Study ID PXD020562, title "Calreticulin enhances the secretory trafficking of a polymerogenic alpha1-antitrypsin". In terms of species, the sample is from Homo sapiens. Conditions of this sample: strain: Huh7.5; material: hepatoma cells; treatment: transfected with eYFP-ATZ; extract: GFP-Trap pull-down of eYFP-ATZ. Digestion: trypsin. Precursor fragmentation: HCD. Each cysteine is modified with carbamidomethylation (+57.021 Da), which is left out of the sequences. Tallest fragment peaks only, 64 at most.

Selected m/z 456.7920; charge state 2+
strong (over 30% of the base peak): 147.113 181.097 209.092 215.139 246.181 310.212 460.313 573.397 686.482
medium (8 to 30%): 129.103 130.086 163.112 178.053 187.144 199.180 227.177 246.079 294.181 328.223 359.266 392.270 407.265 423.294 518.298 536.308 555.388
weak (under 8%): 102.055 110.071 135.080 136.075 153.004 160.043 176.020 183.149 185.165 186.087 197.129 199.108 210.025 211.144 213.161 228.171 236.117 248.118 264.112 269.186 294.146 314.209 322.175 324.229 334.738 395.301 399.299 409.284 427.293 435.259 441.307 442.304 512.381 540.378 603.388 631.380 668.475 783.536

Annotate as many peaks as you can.
y1	147.113
y2	246.181
y3	359.266
y4	460.313
y5	573.397
y6	686.482
y7	783.536
y7 2+	392.270
y1-H2O	129.103
y1-NH3	130.086
y2-H2O	228.171
y4-H2O	442.304
y5-H2O	555.388
y6-H2O	668.475
y6-H2O 2+	334.738
b2-H2O	209.092
b3-H2O	322.175
b4-H2O	435.259
b5-H2O	536.308
a1	102.055
a2	199.108
int PL-CO	183.149
int LV-CO	185.165
int LT-CO	187.144
int LT-H2O	197.129
int LL-CO	199.180
int PL	211.144
int LV	213.161
int LT	215.139
int LL	227.177
int LLT-H2O	310.212
int TLV	314.209
int PLL	324.229
int LLT	328.223
int LTLV	427.293
int LLTL	441.307

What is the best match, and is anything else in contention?
1. EPLLTLVK (confidence 99%)

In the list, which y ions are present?
y1, y2, y3, y4, y5, y6 and y7.

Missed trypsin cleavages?
No missed cleavages.